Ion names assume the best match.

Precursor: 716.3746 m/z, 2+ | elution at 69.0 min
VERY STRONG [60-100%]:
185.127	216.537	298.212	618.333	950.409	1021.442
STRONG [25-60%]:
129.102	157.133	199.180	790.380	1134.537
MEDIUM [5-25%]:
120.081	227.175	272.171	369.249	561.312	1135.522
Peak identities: 1021.442 = y10; 950.409 = y9; 185.127 = b2; 298.212 = b3; 618.333 = y6; 1134.537 = y11; 157.133 = a2; 199.180 = internal II-CO; 790.380 = y8; 227.175 = internal II; 272.171 = y2; 561.312 = y5; 120.081 = Imm-F
Peptide call: AIIIAC[Carbamidomethyl]GN[Deamidated]GAFAPR (almost certain, 98%)
Modifications: carbamidomethylation on C6 and deamidation on N8 | Chemical formula: C63H102N18O18S | Calculated mass: 1430.7340 Da | Share of listed intensity explained: 84% | Cleavages seen: 8 of 13 | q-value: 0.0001 | Taxon: Streptococcus mutans | Stretches of unproven order: A1-I2, G7-N8, A10-A12, P13-R14

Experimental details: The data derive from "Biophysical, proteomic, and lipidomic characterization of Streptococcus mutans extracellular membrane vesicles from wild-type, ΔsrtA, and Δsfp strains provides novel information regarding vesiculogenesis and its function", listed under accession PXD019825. The sample analysed here came from Streptococcus mutans serotype C. The sample: material: cytoplasmic membrane; medium: Terleckyj defined medium; genotype: sfp deletion. Digest: trypsin. What were the spectra measured on? Q Exactive HF.